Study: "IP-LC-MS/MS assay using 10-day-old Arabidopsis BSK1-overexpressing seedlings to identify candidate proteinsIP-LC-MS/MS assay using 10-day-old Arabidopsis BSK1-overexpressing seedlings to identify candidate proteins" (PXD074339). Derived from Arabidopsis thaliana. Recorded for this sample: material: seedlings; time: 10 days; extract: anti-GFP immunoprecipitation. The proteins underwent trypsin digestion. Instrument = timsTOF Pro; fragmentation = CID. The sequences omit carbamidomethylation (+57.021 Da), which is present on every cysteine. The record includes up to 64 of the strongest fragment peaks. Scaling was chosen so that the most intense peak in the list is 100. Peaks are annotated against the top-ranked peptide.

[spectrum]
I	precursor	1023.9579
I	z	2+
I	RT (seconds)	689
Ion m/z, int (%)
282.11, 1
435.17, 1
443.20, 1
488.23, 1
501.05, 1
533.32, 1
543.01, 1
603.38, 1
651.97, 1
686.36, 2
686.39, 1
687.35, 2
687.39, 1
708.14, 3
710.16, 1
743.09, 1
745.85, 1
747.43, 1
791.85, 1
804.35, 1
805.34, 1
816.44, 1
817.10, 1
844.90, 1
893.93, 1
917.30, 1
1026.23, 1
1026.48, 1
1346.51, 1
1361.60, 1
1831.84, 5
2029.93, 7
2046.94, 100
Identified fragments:
* 1831.84 = y19
* 686.36 = y6
Putative IDs:
1. SQGSQGSGDGQGSVEGQQTPR, probability 60%